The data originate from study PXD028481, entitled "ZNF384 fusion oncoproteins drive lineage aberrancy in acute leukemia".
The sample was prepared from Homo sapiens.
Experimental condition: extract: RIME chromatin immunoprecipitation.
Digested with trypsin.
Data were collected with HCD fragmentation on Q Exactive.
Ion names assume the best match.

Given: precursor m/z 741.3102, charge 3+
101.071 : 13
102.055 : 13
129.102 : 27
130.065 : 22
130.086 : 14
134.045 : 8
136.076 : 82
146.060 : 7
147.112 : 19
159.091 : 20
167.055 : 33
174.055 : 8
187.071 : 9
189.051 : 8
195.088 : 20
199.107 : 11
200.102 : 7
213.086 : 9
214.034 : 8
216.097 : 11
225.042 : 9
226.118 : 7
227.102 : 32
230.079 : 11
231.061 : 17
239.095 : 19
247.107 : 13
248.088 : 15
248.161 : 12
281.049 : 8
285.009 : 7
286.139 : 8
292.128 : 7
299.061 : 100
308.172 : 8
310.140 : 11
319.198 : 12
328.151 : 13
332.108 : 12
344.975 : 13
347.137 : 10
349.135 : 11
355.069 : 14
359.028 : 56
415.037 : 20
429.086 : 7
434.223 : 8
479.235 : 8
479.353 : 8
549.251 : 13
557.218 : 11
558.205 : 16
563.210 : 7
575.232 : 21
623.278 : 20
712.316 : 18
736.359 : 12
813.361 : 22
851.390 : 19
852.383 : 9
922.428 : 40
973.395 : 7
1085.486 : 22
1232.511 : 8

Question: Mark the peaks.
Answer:
m/z 101.071: immonium Q
m/z 102.055: immonium E
m/z 134.045: y1
m/z 136.076: immonium Y
m/z 195.088: b2
m/z 230.079: y2-H2O
m/z 231.061: y2-NH3
m/z 248.088: y2
m/z 308.172: b3
m/z 310.140: internal PET-H2O
m/z 328.151: internal PET
m/z 332.108: y3-NH3
m/z 347.137: internal M(ox)AQ
m/z 349.135: y3
m/z 557.218: y5-H2O
m/z 558.205: y5-NH3
m/z 575.232: y5
m/z 623.278: b6
m/z 736.359: b7
m/z 851.390: b8
m/z 922.428: b9
m/z 1085.486: b10

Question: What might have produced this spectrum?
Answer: GHLDAELDAYM(ox)AQTDPETND
Match confidence: confident, 99%

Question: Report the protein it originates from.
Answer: Chromatin target of PRMT1 protein (CHTOP, Q9Y3Y2), residues 229 to 248.

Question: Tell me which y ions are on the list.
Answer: y1, y2, y3 and y5.

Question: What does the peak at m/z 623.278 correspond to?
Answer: You are looking at b6 at m/z 623.278, which corresponds to the first 6 residues (GHLDAE), charge 1+.

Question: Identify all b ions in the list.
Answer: b2, b3, b6, b7, b8, b9 and b10.